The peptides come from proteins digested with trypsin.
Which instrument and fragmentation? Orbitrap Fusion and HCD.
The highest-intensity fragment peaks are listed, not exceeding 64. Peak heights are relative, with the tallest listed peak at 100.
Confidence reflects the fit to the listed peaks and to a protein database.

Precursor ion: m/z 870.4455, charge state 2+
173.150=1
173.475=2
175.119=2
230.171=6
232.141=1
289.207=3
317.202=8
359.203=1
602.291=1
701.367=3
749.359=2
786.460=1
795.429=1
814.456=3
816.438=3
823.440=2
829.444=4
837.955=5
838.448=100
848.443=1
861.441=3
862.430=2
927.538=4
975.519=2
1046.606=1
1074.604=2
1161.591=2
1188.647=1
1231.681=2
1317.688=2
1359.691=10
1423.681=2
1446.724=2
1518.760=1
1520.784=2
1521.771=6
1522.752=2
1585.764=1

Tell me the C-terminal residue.
Arginine (R)

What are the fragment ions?
175.12 is y1; 1423.68 is y13; 317.20 is b1; 701.37 is b5; 814.46 is b6; 927.54 is b7; 1074.60 is b8; 1188.65 is b10; 1317.69 is b11; 359.20 is y3-CH4SO; 602.29 is y6-CH4SO; 749.36 is y7-CH4SO; 975.52 is y9-CH4SO; 1161.59 is y11-CH4SO; 1359.69 is y13-CH4SO; 289.21 is a1; 786.46 is a6; 1046.61 is a8; 838.45 is p-CH4SO 2+; 861.44 is p-H2O 2+; 230.17 is intact tag

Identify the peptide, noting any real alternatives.
(tmt)-SPTGEIIFGGETM(ox)R [very strong, 99%]

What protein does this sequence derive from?
Photosystem II CP43 reaction center protein (psbC, P10898), residues 332 to 345.

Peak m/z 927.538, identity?
The signal at m/z 927.538 is annotated b7: the first 7 residues (SPTGEII), charge 1+.

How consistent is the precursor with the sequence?
The theoretical value, m/z 870.4454, yields a relative error of +0.1 ppm.